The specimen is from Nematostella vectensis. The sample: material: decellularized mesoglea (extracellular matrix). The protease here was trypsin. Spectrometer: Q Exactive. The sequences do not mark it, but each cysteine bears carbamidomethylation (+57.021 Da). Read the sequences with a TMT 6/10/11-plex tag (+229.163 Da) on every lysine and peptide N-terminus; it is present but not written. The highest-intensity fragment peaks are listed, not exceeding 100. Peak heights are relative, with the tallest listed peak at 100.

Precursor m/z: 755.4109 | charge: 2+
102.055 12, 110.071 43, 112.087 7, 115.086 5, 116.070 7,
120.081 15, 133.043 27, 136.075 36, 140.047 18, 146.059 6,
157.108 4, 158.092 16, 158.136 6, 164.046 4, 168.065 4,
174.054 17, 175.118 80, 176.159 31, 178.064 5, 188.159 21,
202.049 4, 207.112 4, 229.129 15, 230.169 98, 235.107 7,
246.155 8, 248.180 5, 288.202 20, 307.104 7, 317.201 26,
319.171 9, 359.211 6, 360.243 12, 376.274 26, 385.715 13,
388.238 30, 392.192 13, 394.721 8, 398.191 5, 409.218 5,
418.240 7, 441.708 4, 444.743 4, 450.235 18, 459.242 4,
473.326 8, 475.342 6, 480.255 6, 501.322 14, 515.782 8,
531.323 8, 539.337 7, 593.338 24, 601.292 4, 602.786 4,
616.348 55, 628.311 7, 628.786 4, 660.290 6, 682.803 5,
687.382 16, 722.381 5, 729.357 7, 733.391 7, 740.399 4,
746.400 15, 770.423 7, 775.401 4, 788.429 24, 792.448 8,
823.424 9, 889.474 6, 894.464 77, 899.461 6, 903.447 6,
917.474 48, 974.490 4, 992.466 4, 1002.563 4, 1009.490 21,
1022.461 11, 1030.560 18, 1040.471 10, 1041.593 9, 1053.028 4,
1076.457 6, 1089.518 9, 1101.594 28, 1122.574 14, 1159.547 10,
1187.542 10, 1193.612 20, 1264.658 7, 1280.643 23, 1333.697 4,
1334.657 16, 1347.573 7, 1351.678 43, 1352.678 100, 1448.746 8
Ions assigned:
y1 +R 175.118
y2 +A 246.155
y3 +Y 409.218
y4 +A 480.255
y5 +L 593.338
y6 +E 722.381
y7 +T 823.424
y8 +A 894.464
y9 +D 1009.490
y10 +L 1122.574
y11 +A 1193.612
b1 +S 317.201
b2 +A 388.238
b3 +L 501.322
b4 +D 616.348
b5 +A 687.382
b6 +T 788.429
b7 +E 917.474
b8 +L 1030.560
b9 +A 1101.594
b10 +Y 1264.658
y1-H2O 157.108
y1-NH3 158.092
y2-NH3 229.129
y3-NH3 392.192
y9-NH3 992.466
b6-H2O 770.423
b7-H2O 899.461
a2 360.243
a3 473.326
a7 889.474
a8 1002.563
precursor-H2O++ 746.400
int AY-CO 207.112
int AY 235.107
Imm-E 102.055
Imm-R-NH3 112.087
Imm-Y 136.075
whole tag 230.169
Best hit: SALDATELAYAR (99%)
PTMs: only the fixed ones
Error: +2.3 ppm
Explained intensity: 53%
Organism: Nematostella vectensis
Stretches of unproven order: none